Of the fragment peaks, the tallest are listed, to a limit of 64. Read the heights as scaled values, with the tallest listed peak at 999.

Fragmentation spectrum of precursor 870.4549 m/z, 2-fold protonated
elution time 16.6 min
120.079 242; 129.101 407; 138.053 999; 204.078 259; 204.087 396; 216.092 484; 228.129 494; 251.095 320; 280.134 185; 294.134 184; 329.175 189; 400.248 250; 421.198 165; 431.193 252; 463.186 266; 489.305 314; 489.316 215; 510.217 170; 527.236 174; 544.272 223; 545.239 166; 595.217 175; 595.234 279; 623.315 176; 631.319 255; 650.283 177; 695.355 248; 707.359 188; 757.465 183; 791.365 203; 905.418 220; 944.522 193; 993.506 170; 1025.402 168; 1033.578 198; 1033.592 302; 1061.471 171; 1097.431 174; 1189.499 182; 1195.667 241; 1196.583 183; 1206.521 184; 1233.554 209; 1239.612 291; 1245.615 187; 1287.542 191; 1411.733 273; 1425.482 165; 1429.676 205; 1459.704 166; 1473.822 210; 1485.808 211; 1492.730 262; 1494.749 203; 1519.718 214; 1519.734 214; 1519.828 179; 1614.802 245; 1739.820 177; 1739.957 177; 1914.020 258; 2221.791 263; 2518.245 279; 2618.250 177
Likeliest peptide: INTNTYTSQDLKSALA - 0.90
Modifications: none
Mass error: +12.4 ppm
Explained intensity: 20%
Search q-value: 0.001
Protein: Nucleotide exchange factor SIL1 (SIL1, Q9H173)
Protein positions: 121-136
Protein's organism: Homo sapiens
Measured neutral mass: 1738.895 Da
Order not shown by the fragments: I1-N2, N4-T5, T7-L11, K12-A16
Assignments: b2 at 228.129, b3 at 329.175, y5 at 489.305, b5-NH3 at 527.236, b5 at 544.272, b6 at 707.359, b7-NH3 at 791.365, y10 at 1033.578, y11 at 1196.583, b11-H2O at 1233.554, y13 at 1411.733, y14-H2O at 1494.749, b14-H2O at 1519.734

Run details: Species: Homo sapiens. Sample details: run type: fraction series; strain: IHW09060; material: HLA-homozygous B lymphoblastoid cells; medium: RPMI with 15% fetal bovine serum and sodium pyruvate; extract: HLA-DQ-bound peptides (SPVL3 antibody affinity eluate); fraction: RP-HPLC fraction 20. The peptides were measured without protease digestion. Mass spectrometer: TripleTOF 5600.